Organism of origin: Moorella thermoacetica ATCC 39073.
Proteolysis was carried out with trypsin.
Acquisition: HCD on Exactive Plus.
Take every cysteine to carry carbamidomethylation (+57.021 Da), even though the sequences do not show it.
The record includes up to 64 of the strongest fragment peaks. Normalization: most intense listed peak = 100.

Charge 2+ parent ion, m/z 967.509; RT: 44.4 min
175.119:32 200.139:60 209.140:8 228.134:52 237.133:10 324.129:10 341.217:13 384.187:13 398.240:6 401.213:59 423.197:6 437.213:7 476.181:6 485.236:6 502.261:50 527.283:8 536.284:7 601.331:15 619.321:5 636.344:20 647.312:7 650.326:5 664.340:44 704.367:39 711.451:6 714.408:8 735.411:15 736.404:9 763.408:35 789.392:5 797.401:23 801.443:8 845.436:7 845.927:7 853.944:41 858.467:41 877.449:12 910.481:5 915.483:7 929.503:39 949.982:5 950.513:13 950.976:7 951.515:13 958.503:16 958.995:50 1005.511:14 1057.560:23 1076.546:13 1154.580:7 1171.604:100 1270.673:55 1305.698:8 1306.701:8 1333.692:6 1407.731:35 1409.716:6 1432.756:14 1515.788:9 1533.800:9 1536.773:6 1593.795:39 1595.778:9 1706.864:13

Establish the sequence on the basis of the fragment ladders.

The precursor ion (m/z 967.509, charge 2+) has a neutral mass of 1933.003 Da.

With water plus a proton (19.018) as the starting point, the y ladder from the C-terminus reads:
y1 175.119: +156.101 = R
y3 401.213: +226.094 = a gap that fits E + P (order open)
y4 502.261: +101.048 = T
y5 601.331: +99.070 = V
y6 714.408: +113.077 = L/I
y7 801.443: +87.035 = S
y8 858.467: +57.024 = G
y9 929.503: +71.036 = A
y10 1057.560: +128.057 = Q
y11 1171.604: +114.044 = N
y12 1270.673: +99.069 = V
y13 1407.731: +137.058 = H
y14 1536.773: +129.042 = E
y15 1593.795: +57.022 = G
y16 1706.864: +113.069 = L/I
Spacing between the final y ion and MH+: 227.15 = a gap that fits A + R, or K + V, or L/I + N, or Q + V (order open)

Beginning at a proton (1.007), read the b ions from the N-terminus:
b2 228.134: +227.127 = a gap that fits A + R, or L/I + N, or Q + V (order open)
b3 341.217: +113.083 = L/I
b4 398.240: +57.023 = G
b5 527.283: +129.043 = E
b6 664.340: +137.057 = H
b7 763.408: +99.068 = V
b8 877.449: +114.041 = N
b9 1005.511: +128.062 = Q
b10 1076.546: +71.035 = A
b(n) 1333.692: +257.146 = a gap that fits E + K, or R + T (order open)
b(n) 1432.756: +99.064 = V
b(n) 1533.800: +101.044 = T
Last b ion to MH+ minus water: 382.20 = unidentified residues

What the steps support is (227.127 Da)LGEHVNQAGSLVT(226.094 Da)R; they leave the rest open. L stands for leucine or isoleucine, which have the same mass.

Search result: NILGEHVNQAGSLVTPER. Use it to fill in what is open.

- NI: calculated 227.127, observed 227.127
- PE: calculated 226.095, observed 226.094
Total: 1933.002 Da calculated, 1933.003 Da from the precursor.

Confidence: 0.99
What each peak is:
175.119	y1
401.213	y3
502.261	y4
601.331	y5
714.408	y6
801.443	y7
858.467	y8
929.503	y9
1057.560	y10
1171.604	y11
1270.673	y12
1407.731	y13
704.367	y13++
1536.773	y14
1593.795	y15
797.401	y15++
1706.864	y16
853.944	y16++
910.481	y17++
228.134	b2
341.217	b3
398.240	b4
527.283	b5
664.340	b6
763.408	b7
877.449	b8
1005.511	b9
1076.546	b10
1333.692	b13
1432.756	b14
1533.800	b15
384.187	y3-NH3
485.236	y4-NH3
1154.580	y11-NH3
845.436	y16-NH3++
647.312	b6-NH3
1515.788	b15-H2O
200.139	a2
636.344	a6
735.411	a7
958.503	prec-H2O++
958.995	prec-NH3++
209.140	HV-CO internal
237.133	HV internal
324.129	GEH internal
423.197	GEHV internal
437.213	LGEH internal